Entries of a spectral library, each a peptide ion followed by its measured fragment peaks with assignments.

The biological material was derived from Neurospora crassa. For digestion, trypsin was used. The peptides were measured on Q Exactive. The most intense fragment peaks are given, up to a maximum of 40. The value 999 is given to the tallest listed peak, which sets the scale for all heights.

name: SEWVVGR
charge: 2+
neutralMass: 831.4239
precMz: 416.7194
peak_mz: [102.056,110.072,120.081,126.056,129.103,132.081,136.076,143.119,154.050,157.134,158.093,159.092,169.098,170.060,171.076,175.119,185.129,185.165,187.108,189.088,215.115,217.082,232.141,235.108,241.134,255.145,258.161,272.173,286.155,300.170,314.183,331.209,430.278,457.290,531.304,572.317,616.358,694.367,701.359,848.428]
int: [136,675,935,223,300,110,109,101,240,858,268,999,106,216,212,610,146,100,120,587,127,242,211,422,97,103,224,177,147,112,117,519,818,520,127,333,748,205,259,163]
assignment: ["imm. E",null,null,null,null,null,null,null,null,null,"y(1)-NH3","imm. W",null,null,null,"y(1)",null,null,null,"a(2)","y(2)-NH3","b(2)","y(2)",null,null,null,"int(WV-CO)",null,"int(WV)","y(5)-NH3++","y(3)-NH3","y(3)","y(4)",null,null,null,"y(5)",null,null,null]
Certainty: almost certain, 99%

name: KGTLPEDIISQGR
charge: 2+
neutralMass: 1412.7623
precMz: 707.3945
peak_mz: [101.072,110.072,120.081,129.103,136.076,147.113,169.098,173.093,175.119,186.124,197.165,230.130,231.114,270.146,285.156,299.208,313.199,342.129,372.262,382.246,396.225,400.257,447.230,455.215,507.765,560.314,566.379,574.311,594.373,637.418,663.397,664.426,673.401,680.422,788.428,907.483,1014.523,1127.610,1137.568,1285.677]
int: [92,91,63,424,85,90,76,66,146,98,89,96,81,136,65,96,252,64,176,94,86,111,78,62,62,69,106,85,83,69,89,65,230,657,128,97,999,84,78,107]
assignment: ["imm. Q",null,null,null,null,null,"b(2)-NH3",null,"y(1)","b(2)",null,null,null,"b(3)-NH3",null,null,null,"int(PED)","a(4)","b(4)-H2O",null,"b(4)","y(4)","int(LPED)","y(9)++","y(5)",null,null,null,null,null,null,"y(6)",null,"y(7)",null,"y(9)","y(10)",null,"y(12)"]
Certainty: highly likely, 90%

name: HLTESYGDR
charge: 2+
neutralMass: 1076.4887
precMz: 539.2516
peak_mz: [101.072,110.072,110.079,112.087,115.088,120.081,129.103,136.076,138.067,157.109,158.093,175.119,178.134,183.125,206.129,223.156,231.098,251.151,330.142,340.162,357.188,485.247,530.273,597.265,632.312,675.351,686.332,703.348,720.377,726.302,746.389,774.378,783.328,809.346,827.357,828.349,849.422,902.441,920.453,940.439]
int: [29,999,37,88,34,88,168,32,39,69,101,488,124,26,29,541,41,491,70,65,34,37,203,140,41,35,40,73,31,92,64,70,41,33,474,139,28,27,68,221]
assignment: [null,"imm. H",null,"imm. R-NH3",null,null,null,"imm. Y",null,"y(1)-H2O","y(1)-NH3","y(1)",null,null,null,"a(2)","int(TE)","b(2)","y(3)-NH3",null,null,null,null,"y(5)",null,null,null,null,null,"y(6)",null,null,null,"y(7)-H2O","y(7)",null,null,null,null,"y(8)"]
Certainty: almost certain, 99%

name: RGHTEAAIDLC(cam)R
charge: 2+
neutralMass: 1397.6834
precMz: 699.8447
peak_mz: [101.071,110.072,112.087,129.103,133.044,136.076,155.083,157.108,173.764,175.120,197.105,238.119,318.124,380.229,387.155,408.226,424.184,425.183,448.236,476.235,581.279,584.284,602.294,654.349,671.384,681.337,690.838,691.336,723.362,724.380,818.421,902.423,934.430,947.459,951.467,952.456,1001.483,1048.520,1064.539,1242.574]
int: [75,277,107,536,76,116,66,103,66,788,96,65,211,65,67,105,66,104,999,106,85,69,86,117,65,225,90,480,104,71,70,70,84,83,840,324,71,69,78,127]
assignment: [null,"imm. H","imm. R-NH3",null,"imm. C(cam)",null,null,"y(1)-H2O",null,"y(1)","b(2)-NH3",null,"y(2)-NH3",null,null,null,null,null,"y(3)","b(9)++","b(5)","y(10)-H2O++",null,null,null,null,"p-H2O++","p-NH3++","b(7)",null,"y(7)",null,"b(9)-NH3","y(8)","b(9)",null,null,"y(9)","b(10)","y(11)"]
Certainty: highly likely, 90%

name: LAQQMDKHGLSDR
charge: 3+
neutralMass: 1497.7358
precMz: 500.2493
peak_mz: [101.072,110.072,112.087,129.103,130.087,136.076,147.113,157.134,158.093,169.098,175.120,185.129,185.165,200.103,231.124,239.151,240.097,240.135,253.228,257.141,285.135,310.177,342.674,388.075,472.254,492.258,529.758,535.143,547.285,571.213,585.268,649.306,671.381,672.205,684.345,715.254,747.376,812.437,862.322,1058.499]
int: [191,999,56,742,209,242,232,211,80,71,327,72,69,71,112,68,81,62,154,136,171,103,194,65,112,60,63,57,391,68,95,82,64,100,239,100,60,87,162,59]
assignment: ["imm. Q","imm. H","imm. R-NH3",null,null,null,null,"a(2)","y(1)-NH3",null,"y(1)","b(2)",null,"int(AQ)",null,null,null,null,null,null,null,null,"y(6)++",null,"y(4)-H2O",null,"y(9)++",null,"y(5)",null,"y(10)-NH3++","y(11)-NH3++",null,null,"y(6)",null,null,"y(7)",null,"y(9)"]
Certainty: highly likely, 90%